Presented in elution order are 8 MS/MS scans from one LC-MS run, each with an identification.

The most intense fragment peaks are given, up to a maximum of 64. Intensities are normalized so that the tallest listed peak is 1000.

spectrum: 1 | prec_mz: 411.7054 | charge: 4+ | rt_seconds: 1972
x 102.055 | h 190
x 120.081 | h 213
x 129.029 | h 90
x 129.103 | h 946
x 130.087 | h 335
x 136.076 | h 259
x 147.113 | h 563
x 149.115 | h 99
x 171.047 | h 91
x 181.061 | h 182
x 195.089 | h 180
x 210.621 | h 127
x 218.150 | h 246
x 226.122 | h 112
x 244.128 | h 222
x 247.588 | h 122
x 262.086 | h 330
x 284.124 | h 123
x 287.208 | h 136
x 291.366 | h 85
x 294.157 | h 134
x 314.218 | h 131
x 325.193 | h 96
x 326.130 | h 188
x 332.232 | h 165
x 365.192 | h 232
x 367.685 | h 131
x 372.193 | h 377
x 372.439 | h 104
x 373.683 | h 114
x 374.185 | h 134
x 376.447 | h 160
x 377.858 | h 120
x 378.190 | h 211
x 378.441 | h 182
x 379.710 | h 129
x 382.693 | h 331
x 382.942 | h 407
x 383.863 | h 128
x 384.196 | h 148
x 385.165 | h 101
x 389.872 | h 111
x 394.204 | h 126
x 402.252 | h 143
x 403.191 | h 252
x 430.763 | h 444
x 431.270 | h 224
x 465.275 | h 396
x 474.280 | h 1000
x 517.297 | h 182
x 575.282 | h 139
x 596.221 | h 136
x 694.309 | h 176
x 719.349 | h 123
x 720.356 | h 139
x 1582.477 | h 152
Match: NM[Oxidation]YNGTSGTELKGKK
Confidence in the match: 0.99
Labelled peaks: 102.06 immonium E, 129.10 y1-H2O, 130.09 y1-NH3, 136.08 immonium Y, 147.11 y1, 262.09 b2, 287.21 y5^2+, 314.22 y3-H2O, 332.23 y3, 402.25 y7^2+, 430.76 y8^2+, 465.28 y9-H2O^2+, 474.28 y9^2+, 596.22 b5

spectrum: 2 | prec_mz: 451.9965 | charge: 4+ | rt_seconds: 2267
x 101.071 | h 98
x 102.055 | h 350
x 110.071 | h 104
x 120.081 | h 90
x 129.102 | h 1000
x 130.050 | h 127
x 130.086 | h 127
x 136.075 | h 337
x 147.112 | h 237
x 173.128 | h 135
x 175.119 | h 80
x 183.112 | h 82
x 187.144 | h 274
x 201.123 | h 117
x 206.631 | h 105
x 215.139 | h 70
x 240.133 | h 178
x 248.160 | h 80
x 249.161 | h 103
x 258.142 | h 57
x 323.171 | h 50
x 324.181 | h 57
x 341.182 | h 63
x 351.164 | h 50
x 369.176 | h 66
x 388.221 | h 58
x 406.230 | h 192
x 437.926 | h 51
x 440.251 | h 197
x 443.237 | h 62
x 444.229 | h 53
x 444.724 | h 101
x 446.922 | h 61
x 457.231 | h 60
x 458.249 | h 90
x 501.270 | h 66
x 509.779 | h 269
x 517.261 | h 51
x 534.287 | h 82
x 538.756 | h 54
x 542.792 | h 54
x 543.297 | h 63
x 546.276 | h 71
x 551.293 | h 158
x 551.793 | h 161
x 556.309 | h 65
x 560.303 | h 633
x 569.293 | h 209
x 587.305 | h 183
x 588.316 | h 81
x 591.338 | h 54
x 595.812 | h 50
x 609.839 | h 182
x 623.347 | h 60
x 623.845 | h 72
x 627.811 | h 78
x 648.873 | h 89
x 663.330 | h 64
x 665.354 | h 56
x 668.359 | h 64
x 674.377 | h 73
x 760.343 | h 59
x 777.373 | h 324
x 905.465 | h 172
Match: EKTVEVTLKNEQGTTK
Confidence in the match: 0.99
Labelled peaks: 101.07 immonium Q, 102.06 a1, 129.10 y1-H2O, 130.09 y1-NH3, 147.11 y1, 173.13 internal TV-CO, 183.11 internal TV-H2O, 187.14 internal TL-CO, 201.12 internal TV, 215.14 internal TL, 240.13 b2-H2O, 248.16 y2, 258.14 b2, 341.18 b3-H2O, 388.22 y4-H2O, 406.23 y4, 440.25 b4-H2O, 444.23 y8-H2O^2+, 444.72 y8-NH3^2+, 501.27 y9-NH3^2+, 509.78 y9^2+, 517.26 y5-NH3, 534.29 y5, 551.29 y10-H2O^2+, 551.79 y10-NH3^2+, 560.30 y10^2+, 569.29 b5-H2O, 587.31 b5, 609.84 y11^2+, 663.33 y6, 665.35 y12-H2O^2+, 668.36 b6-H2O, 760.34 y7-NH3, 777.37 y7, 905.47 y8

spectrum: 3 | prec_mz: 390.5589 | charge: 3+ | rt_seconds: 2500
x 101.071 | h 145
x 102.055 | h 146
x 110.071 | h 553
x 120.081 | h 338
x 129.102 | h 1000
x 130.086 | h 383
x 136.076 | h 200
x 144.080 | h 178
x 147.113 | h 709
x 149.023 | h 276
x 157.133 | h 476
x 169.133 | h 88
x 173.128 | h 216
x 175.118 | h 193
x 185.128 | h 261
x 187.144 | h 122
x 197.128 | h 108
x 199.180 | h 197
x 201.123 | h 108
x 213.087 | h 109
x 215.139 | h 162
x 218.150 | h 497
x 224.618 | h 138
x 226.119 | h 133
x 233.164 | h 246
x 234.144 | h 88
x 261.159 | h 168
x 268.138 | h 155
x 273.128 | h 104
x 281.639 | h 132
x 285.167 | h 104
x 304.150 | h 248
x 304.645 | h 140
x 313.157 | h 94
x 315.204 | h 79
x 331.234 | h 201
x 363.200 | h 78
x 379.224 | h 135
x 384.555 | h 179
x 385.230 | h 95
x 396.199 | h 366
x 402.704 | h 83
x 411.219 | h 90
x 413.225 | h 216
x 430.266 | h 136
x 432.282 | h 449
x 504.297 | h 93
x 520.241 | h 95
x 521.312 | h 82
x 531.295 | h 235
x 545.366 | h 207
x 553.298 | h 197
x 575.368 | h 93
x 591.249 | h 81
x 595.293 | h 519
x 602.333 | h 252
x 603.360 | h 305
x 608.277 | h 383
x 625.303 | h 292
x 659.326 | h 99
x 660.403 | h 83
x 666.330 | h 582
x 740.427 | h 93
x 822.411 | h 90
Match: QRQPDITLAK
Confidence in the match: 0.99
Labelled peaks: 101.07 a1, 129.10 y1-H2O, 130.09 y1-NH3, 147.11 y1, 201.12 y2-NH3, 218.15 y2, 268.14 b2-NH3, 285.17 b2, 304.15 b5-H2O^2+, 304.65 b5-NH3^2+, 313.16 b5^2+, 331.23 y3, 379.22 y7^2+, 384.56 parent-H2O^3+, 385.23 a3, 396.20 b3-NH3, 411.22 b7-H2O^2+, 413.23 b3, 432.28 y4, 521.31 y9^2+, 545.37 y5, 608.28 b5-NH3, 625.30 b5, 740.43 y7-NH3, 822.41 b7-NH3

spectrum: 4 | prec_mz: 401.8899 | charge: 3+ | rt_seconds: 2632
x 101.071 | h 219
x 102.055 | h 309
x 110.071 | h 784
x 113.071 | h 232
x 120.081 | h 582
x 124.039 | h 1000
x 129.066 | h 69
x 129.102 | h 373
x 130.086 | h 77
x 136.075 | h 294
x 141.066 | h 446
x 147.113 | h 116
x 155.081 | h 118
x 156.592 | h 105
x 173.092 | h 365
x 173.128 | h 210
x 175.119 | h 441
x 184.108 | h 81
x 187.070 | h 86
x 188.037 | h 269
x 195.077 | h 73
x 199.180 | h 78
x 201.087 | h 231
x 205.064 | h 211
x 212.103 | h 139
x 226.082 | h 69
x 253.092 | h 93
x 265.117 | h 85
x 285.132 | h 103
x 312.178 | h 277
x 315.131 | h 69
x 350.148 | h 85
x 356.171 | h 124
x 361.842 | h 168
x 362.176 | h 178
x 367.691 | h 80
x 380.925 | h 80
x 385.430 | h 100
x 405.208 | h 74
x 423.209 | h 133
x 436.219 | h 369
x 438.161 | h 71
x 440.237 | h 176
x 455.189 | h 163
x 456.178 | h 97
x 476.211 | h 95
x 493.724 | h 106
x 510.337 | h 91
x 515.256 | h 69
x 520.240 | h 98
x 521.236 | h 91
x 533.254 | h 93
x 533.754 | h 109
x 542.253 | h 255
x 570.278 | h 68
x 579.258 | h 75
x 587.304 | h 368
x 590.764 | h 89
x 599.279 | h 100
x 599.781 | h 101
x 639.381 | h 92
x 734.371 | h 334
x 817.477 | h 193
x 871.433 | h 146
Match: ADSIGSIEVGKK
Confidence in the match: 0.90
Labelled peaks: 102.06 immonium E, 129.10 y1-H2O, 130.09 y1-NH3, 147.11 y1, 187.07 b2, 817.48 y8
Further peaks fit a co-eluting peptide: GM[Oxidation]AENPDHFFQHR, 4+, precursor 401.18. Ions: 175.12 y1, 205.06 b2, 312.18 y2, 440.24 y3, 587.30 y4, 734.37 y5, 871.43 y6

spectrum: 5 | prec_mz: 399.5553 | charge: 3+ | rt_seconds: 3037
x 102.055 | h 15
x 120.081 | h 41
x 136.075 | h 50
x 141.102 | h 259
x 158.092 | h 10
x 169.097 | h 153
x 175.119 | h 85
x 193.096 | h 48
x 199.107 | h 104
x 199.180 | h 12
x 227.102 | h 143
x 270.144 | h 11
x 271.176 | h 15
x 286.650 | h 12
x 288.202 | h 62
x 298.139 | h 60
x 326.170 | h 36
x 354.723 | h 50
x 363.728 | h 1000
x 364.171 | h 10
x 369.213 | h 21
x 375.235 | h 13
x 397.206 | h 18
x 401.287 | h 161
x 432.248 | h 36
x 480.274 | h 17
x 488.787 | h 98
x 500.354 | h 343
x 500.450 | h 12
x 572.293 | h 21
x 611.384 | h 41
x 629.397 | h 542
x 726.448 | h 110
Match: GYIRQFGISR
Confidence in the match: 0.90
Labelled peaks: 120.08 immonium F, 136.08 immonium Y, 158.09 y1-NH3, 175.12 y1, 193.10 a2, 375.24 y3, 432.25 y4, 480.27 y8-NH3^2+, 488.79 y8^2+
Further peaks fit a co-eluting peptide: APEVILR, 2+, precursor 399.25. Ions: 169.10 b2, 288.20 y2, 298.14 b3, 397.21 b4, 401.29 y3, 500.35 y4, 629.40 y5, 726.45 y6

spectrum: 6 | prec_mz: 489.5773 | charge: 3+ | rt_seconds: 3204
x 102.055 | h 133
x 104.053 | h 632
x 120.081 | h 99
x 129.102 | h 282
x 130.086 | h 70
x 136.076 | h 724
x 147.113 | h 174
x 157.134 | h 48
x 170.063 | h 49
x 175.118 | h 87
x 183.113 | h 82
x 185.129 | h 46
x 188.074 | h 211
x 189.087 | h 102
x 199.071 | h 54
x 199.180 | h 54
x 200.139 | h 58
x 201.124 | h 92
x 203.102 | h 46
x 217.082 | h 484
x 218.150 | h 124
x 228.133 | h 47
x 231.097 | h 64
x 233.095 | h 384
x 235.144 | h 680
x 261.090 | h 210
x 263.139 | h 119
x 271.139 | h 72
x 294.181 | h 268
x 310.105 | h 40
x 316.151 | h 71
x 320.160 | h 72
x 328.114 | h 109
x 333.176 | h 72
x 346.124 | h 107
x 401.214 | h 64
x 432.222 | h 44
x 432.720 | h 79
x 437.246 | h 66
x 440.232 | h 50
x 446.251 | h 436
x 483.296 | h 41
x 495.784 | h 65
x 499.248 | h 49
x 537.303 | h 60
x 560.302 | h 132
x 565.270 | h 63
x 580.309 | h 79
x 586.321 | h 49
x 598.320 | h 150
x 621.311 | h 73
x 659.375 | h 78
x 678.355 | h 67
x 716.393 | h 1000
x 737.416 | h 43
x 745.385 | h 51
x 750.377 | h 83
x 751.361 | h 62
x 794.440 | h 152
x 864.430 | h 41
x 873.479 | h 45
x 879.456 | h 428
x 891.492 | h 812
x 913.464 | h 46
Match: MESEVPGSIKDFK
Confidence in the match: 0.99
Labelled peaks: 102.06 immonium E, 104.05 immonium M, 120.08 immonium F, 129.10 y1-H2O, 130.09 y1-NH3, 147.11 y1, 233.10 a2, 261.09 b2, 294.18 y2, 316.15 internal SEV, 328.11 internal ESE-H2O, 346.12 internal ESE, 437.25 y8-H2O^2+, 446.25 y8^2+, 495.78 y9^2+, 537.30 y4, 560.30 y10^2+, 598.32 internal PGSIKD, 737.42 y6, 794.44 y7, 873.48 y8-H2O, 891.49 y8
Further peaks fit a co-eluting peptide: VYGVNLDAK, 2+, precursor 489.77. Ions: 218.15 y2, 263.14 b2, 320.16 b3, 333.18 y3, 659.38 y6, 716.39 y7, 879.46 y8

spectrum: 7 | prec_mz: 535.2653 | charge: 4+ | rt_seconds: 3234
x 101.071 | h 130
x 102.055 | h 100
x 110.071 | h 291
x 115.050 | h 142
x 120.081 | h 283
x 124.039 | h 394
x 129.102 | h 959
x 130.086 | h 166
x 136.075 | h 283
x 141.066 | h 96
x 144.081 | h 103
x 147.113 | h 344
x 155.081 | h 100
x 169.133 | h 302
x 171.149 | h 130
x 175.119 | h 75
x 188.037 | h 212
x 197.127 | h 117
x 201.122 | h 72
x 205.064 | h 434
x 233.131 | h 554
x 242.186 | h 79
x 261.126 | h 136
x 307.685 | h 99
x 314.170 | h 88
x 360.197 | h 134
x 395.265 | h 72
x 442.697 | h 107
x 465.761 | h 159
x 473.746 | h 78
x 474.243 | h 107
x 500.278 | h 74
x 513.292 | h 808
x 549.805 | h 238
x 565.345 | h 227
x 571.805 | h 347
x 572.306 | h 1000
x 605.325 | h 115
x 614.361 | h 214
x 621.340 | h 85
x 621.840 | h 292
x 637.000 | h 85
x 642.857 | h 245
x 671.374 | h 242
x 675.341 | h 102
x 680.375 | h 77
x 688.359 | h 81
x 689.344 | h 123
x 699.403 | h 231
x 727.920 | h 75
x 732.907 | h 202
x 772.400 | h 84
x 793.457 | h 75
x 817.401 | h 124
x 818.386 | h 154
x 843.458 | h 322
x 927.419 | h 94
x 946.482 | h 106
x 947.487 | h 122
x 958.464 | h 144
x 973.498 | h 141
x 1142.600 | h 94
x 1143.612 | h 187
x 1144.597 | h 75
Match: GGDYRESFQPAHIDPAHLK
Confidence in the match: 0.90
Labelled peaks: 101.07 immonium Q, 102.06 immonium E, 110.07 immonium H, 115.05 b2, 120.08 immonium F, 129.10 y1-H2O, 130.09 y1-NH3, 136.08 immonium Y, 147.11 y1, 242.19 y2-H2O, 465.76 y8^2+, 549.81 y10^2+, 565.35 y5, 605.33 y11-NH3^2+, 637.00 y16^3+, 675.34 y17^3+, 680.38 y6, 793.46 y7, 946.48 y16-NH3^2+
Further peaks fit a co-eluting peptide: M[Oxidation]IVVPVKEGENIEK, 3+, precursor 534.29. Ions: 261.13 b2, 360.20 b3, 689.34 y6, 818.39 y7, 1142.60 y10

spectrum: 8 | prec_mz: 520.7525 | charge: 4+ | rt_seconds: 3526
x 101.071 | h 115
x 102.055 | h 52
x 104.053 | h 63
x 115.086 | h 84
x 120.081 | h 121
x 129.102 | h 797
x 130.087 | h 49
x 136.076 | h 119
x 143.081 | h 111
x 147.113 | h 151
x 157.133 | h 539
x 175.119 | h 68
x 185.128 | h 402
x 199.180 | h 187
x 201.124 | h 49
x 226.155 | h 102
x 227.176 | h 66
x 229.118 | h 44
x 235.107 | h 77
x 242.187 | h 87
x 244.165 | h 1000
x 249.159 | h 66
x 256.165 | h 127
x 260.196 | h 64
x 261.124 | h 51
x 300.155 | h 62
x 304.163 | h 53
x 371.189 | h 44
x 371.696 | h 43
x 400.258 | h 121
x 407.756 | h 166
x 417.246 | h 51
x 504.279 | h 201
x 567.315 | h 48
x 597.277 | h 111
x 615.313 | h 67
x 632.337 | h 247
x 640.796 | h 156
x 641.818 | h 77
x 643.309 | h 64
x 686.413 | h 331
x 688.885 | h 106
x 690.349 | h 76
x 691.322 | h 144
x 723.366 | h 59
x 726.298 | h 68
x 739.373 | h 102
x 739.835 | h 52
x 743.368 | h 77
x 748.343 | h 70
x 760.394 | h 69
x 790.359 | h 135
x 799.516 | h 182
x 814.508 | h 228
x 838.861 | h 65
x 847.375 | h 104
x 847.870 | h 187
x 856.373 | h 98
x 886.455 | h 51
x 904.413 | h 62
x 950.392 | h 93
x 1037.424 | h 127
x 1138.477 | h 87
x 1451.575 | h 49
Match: IAALDTNTSC[Carbamidomethyl]FFSHRDPK
Confidence in the match: 0.99
Labelled peaks: 115.09 internal AA-CO, 120.08 immonium F, 129.10 y1-H2O, 130.09 y1-NH3, 143.08 internal AA, 147.11 y1, 157.13 a2, 185.13 b2, 201.12 internal LD-CO, 226.16 y2-H2O, 229.12 internal LD, 235.11 internal FS, 244.17 y2, 256.17 b3, 300.16 internal ALD, 567.32 b6-H2O, 597.28 y9^2+, 640.80 y10^2+, 691.32 y11^2+, 739.37 y6, 739.84 y12-NH3^2+, 748.34 y12^2+, 790.36 y13-NH3^2+, 847.38 y14-H2O^2+, 847.87 y14-NH3^2+, 856.37 y14^2+, 886.46 y7, 904.41 y15-NH3^2+
Further peaks fit a co-eluting peptide: IKEWELQQSLER, 3+, precursor 520.28. Ions: 175.12 y1, 242.19 b2, 304.16 y2, 417.25 y3, 504.28 y4, 632.34 y5, 760.39 y6

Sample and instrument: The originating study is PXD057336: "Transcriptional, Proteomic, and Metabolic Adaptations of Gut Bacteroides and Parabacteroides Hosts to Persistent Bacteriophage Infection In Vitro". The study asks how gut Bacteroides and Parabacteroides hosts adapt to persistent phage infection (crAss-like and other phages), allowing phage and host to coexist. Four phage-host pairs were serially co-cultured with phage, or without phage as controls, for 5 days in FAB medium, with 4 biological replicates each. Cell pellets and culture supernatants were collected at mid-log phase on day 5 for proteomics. Protein cleavage by trypsin. Fragmentation by HCD; spectra measured on Orbitrap Exploris 480.